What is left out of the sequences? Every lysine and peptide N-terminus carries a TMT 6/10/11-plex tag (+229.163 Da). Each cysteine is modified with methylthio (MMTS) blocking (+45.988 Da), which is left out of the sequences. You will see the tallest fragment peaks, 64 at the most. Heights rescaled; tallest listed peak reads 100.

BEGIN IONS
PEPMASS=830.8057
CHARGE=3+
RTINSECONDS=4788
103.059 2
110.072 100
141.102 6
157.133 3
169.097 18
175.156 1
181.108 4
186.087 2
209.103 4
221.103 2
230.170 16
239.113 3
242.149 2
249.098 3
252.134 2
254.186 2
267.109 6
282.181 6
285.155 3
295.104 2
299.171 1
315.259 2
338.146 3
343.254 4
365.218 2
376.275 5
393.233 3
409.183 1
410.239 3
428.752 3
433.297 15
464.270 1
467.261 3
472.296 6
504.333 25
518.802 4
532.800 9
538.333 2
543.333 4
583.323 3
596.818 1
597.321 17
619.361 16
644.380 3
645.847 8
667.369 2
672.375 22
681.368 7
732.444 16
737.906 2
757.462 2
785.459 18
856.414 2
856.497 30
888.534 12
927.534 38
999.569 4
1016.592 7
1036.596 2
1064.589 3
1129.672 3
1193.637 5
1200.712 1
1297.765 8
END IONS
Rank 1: LEAELAAHEPAIQGVLDAGK
Probability correct: 99%
Also possible: none
Modified residues: only the fixed ones | Elemental formula: C105[13C]8H186N26[15N]2O34 | Observed mass: 2489.395 Da | Residues whose order the peaks leave open: G14-V15
Annotated peaks: 110.07 = Imm-H | 141.10 = internal-PA-CO | 169.10 = internal-PA | 181.11 = internal-AH-CO | 186.09 = internal-QG | 209.10 = internal-AH | 230.17 = tag ion | 239.11 = internal-HE-CO | 242.15 = internal-IQ | 249.10 = internal-HE-H2O | 267.11 = internal-HE | 282.18 = internal-PAI | 285.16 = internal-QGV | 299.17 = internal-IQG | 315.26 = a(1) | 338.15 = internal-AHE | 343.25 = b(1) | 376.28 = y(1) | 409.18 = internal-AAHE | 410.24 = internal-PAIQ | 433.30 = y(2) | 467.26 = internal-PAIQG | 472.30 = b(2) | 504.33 = y(3) | 532.80 = b(8)++ | 543.33 = b(3) | 597.32 = b(9)++ | 619.36 = y(4) | 644.38 = a(4) | 645.85 = b(10)++ | 672.38 = b(4) | 681.37 = b(11)++ | 732.44 = y(5) | 737.91 = b(12)++ | 757.46 = a(5) | 785.46 = b(5) | 856.50 = b(6) | 888.53 = y(7) | 927.53 = b(7) | 999.57 = y(8)-NH3 | 1016.59 = y(8) | 1036.60 = a(8) | 1064.59 = b(8) | 1129.67 = y(9) | 1193.64 = b(9) | 1200.71 = y(10) | 1297.77 = y(11)

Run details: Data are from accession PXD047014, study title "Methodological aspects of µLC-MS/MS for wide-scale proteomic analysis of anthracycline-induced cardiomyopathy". The sample was sourced from Oryctolagus cuniculus. The sample: strain: New Zealand White; material: left ventricular myocardium; tmt channels: daunorubicin-treated and saline control, 3 animals each. Proteolysis: trypsin. The measurements used Q Exactive as the mass spectrometer and HCD for fragmentation.